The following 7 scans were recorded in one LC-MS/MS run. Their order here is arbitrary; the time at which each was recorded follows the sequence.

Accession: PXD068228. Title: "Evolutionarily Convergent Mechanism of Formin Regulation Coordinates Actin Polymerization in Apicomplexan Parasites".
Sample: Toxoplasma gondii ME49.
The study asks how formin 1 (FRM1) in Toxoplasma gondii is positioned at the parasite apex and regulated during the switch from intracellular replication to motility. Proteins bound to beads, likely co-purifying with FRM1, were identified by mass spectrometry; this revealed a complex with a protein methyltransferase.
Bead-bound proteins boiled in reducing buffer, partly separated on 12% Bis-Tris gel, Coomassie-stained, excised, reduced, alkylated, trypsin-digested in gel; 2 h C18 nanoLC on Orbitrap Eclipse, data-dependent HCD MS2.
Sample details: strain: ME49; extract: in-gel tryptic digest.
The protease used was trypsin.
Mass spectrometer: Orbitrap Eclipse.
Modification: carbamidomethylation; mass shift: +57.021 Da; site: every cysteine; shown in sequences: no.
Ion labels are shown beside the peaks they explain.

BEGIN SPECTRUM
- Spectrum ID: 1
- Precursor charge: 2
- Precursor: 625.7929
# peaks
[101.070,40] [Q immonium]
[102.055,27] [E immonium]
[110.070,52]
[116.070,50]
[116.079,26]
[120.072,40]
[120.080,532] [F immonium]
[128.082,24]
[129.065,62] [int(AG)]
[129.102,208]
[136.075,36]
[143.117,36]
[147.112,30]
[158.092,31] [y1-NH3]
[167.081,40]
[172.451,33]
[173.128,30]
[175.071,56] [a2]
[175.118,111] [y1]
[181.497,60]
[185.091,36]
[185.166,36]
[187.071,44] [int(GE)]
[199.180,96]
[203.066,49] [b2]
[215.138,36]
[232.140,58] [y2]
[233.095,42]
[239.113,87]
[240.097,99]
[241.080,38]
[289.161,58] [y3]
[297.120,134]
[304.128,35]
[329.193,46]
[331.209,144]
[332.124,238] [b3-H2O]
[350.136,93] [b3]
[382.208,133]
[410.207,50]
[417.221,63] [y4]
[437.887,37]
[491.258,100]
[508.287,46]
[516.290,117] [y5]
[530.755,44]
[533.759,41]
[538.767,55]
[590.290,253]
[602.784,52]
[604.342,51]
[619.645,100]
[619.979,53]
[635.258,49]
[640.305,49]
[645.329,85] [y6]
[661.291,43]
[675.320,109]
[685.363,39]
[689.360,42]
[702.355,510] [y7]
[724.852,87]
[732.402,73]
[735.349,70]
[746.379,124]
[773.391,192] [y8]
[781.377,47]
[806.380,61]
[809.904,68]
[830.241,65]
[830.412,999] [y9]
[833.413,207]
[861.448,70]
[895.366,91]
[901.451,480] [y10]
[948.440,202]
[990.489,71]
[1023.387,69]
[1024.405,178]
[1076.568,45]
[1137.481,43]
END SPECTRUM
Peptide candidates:
1. DSFAGAGEVQGGR | 0.99
Likely interfering peptide: QQGLVASDKDSGVGSDVGR (3+, m/z 625.65): y3 331.209, y6 590.290, y7 689.360, y8 746.379, y9 833.413, y10 948.440
Retention time: 29.0 min

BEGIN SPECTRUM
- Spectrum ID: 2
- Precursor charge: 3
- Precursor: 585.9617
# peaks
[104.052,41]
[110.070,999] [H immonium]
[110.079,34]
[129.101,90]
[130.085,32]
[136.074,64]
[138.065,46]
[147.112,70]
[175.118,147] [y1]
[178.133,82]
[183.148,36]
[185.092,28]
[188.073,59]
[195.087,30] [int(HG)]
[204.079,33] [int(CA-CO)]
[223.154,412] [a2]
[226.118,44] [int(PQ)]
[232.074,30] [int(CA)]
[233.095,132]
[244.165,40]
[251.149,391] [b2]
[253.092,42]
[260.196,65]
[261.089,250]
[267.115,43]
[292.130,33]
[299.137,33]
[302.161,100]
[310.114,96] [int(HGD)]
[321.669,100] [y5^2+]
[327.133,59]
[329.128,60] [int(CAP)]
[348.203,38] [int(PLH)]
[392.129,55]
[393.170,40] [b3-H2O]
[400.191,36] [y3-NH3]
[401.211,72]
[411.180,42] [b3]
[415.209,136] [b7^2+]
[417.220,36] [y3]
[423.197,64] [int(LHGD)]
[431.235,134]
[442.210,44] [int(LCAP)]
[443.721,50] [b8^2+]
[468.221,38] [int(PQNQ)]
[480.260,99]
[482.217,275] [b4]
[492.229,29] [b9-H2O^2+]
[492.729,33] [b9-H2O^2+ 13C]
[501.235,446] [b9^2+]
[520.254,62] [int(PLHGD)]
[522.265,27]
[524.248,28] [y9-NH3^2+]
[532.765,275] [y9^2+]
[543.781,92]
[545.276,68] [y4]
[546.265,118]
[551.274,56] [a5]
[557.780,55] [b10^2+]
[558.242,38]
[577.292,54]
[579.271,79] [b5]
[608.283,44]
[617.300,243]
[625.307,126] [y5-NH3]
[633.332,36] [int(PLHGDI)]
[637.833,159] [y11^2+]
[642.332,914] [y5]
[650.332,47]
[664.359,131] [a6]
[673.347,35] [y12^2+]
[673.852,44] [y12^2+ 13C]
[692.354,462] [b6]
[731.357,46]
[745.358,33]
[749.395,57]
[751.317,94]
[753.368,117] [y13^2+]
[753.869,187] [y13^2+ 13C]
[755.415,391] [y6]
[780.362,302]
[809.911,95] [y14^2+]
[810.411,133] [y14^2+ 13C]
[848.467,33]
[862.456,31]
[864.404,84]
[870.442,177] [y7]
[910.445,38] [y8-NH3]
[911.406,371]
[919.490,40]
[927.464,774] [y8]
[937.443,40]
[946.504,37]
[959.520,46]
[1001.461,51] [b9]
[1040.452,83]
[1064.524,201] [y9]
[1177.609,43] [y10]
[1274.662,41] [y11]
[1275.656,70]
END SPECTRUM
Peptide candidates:
1. HLCAPLHGDIPQNQR | 0.99
Retention time: 27.8 min

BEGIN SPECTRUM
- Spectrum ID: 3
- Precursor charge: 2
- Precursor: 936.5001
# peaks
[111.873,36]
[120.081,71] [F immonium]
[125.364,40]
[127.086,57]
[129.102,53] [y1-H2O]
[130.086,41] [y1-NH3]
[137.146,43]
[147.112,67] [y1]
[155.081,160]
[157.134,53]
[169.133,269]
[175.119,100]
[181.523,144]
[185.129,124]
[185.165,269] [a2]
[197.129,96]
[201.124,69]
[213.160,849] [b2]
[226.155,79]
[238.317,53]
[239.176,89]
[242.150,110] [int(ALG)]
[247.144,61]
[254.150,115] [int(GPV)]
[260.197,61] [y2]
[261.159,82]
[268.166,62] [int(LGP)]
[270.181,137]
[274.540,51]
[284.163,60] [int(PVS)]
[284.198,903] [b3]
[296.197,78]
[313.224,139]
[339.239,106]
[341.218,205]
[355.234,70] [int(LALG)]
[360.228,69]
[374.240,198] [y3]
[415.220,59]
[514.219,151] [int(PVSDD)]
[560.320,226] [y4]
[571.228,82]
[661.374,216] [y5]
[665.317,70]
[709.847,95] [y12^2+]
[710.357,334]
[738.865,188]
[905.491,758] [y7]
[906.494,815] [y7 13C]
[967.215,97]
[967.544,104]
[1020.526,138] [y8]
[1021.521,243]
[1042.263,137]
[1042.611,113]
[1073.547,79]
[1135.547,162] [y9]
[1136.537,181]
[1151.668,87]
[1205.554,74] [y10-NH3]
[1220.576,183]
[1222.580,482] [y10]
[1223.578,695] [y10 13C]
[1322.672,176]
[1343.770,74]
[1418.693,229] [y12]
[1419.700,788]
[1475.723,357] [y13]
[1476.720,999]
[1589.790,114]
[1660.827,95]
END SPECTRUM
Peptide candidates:
1. VLALGPVSDDPFTWNLK | 0.99
Retention time: 107.5 min

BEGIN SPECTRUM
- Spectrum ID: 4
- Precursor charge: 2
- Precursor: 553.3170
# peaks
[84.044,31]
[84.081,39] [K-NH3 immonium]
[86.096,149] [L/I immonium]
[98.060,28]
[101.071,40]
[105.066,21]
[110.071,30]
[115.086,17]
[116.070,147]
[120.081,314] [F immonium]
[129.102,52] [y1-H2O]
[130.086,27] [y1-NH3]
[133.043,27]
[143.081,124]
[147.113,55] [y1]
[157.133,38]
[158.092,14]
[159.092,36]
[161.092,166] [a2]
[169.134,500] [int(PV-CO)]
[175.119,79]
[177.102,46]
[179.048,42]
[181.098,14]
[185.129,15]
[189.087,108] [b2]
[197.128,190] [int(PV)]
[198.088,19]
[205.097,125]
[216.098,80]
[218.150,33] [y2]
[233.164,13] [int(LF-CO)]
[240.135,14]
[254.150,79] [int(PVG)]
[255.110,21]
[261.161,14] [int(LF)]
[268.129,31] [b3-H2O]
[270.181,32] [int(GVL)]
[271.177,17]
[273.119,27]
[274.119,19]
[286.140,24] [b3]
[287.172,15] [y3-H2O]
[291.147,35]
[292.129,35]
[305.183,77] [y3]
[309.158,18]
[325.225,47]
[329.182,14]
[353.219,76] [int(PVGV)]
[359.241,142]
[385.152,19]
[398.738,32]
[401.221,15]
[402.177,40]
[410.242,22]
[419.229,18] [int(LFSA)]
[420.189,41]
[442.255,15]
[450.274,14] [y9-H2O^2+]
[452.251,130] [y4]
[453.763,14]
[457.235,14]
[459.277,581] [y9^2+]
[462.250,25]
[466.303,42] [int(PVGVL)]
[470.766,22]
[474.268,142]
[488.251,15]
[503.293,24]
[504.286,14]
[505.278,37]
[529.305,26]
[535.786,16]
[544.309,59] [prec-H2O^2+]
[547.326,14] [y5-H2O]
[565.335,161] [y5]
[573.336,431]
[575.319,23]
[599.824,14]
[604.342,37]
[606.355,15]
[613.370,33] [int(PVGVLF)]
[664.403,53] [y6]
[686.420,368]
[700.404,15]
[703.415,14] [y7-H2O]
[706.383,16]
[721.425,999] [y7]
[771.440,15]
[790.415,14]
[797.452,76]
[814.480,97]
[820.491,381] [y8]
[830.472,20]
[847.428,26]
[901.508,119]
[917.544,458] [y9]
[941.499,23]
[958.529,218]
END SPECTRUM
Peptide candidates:
1. STPVGVLFSAK | 0.99
Likely interfering peptide: FGSQIVDALR (2+, m/z 553.30): y1 175.119, b2 205.097, b3 292.129, y3 359.241, b4 420.189, y4 474.268, y5 573.336, y6 686.420, y7 814.480, y8 901.508, y9 958.529
Retention time: 67.0 min

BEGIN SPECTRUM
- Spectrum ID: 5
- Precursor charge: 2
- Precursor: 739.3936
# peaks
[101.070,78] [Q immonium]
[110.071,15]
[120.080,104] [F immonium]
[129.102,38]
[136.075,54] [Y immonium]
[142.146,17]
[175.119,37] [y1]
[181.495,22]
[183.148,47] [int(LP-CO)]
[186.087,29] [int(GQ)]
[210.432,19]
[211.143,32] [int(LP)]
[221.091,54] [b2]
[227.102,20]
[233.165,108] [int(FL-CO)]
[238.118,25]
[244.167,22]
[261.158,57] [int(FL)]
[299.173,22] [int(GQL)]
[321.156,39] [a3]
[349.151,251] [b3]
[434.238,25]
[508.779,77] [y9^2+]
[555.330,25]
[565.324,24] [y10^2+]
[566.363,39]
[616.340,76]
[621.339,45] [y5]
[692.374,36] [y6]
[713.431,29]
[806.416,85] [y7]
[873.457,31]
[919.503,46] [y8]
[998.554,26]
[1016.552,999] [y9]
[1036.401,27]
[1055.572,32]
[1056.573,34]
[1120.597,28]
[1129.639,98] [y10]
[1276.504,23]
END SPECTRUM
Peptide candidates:
1. YGQLPLNAAFLDR | 0.99
Retention time: 85.0 min

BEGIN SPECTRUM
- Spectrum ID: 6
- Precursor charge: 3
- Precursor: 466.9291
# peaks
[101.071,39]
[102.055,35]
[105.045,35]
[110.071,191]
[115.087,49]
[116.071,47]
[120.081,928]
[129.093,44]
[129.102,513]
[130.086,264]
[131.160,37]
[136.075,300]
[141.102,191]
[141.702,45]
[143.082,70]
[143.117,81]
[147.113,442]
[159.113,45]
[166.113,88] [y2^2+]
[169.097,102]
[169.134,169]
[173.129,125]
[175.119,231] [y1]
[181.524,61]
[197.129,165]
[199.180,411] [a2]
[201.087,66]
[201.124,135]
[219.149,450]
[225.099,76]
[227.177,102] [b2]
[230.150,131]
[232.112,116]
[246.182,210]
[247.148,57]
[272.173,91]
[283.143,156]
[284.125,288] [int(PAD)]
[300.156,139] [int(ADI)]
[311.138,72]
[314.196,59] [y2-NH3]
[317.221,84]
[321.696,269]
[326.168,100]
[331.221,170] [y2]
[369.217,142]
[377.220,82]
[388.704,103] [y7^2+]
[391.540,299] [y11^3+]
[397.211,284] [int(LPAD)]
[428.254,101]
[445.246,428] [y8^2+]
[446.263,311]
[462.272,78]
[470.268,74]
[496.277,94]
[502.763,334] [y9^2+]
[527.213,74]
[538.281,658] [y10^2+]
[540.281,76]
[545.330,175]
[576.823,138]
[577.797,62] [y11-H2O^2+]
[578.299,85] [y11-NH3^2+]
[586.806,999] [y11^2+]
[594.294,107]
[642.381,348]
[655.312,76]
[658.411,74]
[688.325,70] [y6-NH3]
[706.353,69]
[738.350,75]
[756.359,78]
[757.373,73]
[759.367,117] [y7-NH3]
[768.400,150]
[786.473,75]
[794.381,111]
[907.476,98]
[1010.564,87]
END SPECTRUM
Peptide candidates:
1. LLPADIAASTDRR | 0.99
Retention time: 46.4 min

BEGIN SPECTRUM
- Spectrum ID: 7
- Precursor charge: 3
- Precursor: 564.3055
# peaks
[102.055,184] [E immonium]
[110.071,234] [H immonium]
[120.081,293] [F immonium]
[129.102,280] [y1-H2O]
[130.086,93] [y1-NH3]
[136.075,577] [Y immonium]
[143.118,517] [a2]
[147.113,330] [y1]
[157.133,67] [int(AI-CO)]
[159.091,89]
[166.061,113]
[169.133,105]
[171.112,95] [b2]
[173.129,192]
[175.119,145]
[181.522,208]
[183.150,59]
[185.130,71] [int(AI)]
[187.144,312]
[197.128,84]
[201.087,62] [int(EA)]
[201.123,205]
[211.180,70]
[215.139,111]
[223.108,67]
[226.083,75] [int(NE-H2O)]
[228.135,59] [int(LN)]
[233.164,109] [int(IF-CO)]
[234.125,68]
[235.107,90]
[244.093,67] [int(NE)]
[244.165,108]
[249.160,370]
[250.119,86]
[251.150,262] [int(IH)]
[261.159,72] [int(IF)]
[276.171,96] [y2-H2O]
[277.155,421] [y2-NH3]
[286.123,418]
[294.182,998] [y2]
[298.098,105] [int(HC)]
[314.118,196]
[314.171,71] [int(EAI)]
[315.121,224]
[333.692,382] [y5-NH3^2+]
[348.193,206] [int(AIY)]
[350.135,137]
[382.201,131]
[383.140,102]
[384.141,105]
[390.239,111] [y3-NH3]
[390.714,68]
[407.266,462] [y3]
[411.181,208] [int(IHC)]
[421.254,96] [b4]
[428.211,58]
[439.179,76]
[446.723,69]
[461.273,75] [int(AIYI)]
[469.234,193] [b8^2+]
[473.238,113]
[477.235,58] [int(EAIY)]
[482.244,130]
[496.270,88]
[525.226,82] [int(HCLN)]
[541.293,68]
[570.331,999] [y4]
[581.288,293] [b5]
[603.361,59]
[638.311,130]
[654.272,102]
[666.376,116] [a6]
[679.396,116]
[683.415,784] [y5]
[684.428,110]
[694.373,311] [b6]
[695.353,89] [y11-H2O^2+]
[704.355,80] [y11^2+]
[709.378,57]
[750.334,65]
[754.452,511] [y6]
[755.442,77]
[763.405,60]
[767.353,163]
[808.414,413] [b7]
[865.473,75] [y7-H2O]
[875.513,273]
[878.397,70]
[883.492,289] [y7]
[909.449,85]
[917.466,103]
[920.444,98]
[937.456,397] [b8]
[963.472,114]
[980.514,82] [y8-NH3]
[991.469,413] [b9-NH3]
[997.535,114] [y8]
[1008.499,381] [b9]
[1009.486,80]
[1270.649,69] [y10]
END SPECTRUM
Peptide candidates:
1. GIIHCLNEAIYIFK | 0.99
Retention time: 89.2 min